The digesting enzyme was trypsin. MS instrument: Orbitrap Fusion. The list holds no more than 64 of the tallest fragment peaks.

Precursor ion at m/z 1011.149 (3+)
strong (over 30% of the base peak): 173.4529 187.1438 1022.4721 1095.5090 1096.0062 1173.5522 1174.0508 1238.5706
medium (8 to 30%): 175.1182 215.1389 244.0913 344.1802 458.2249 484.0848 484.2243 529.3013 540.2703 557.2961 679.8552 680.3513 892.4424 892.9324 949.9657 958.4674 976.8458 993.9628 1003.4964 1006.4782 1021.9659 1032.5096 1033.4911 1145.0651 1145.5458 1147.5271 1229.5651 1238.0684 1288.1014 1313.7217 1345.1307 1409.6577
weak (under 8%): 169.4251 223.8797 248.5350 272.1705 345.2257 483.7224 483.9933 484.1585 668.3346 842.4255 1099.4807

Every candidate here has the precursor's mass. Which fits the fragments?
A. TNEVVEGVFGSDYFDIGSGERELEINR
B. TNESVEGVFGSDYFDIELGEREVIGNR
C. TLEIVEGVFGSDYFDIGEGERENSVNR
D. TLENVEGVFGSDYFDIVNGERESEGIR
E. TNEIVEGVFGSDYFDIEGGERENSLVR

D, namely TLENVEGVFGSDYFDIVNGERESEGIR.

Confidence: 0.99
Interpreted peaks:
mz,ion
175.1182,y1
345.2257,y3
1032.5096,y9
679.8552,y12++
892.4424,y15++
949.9657,y16++
1021.9659,y18++
1095.5090,y19++
1145.0651,y20++
1173.5522,y21++
1238.0684,y22++
215.1389,b2
344.1802,b3
458.2249,b4
557.2961,b5
842.4255,b8
958.4674,y8-NH3
1229.5651,y22-NH3++
540.2703,b5-NH3
668.3346,b6-H2O
187.1438,a2
529.3013,a5
680.3513,y12++ isotope
1022.4721,y18++ isotope
1096.0062,y19++ isotope
1174.0508,y21++ isotope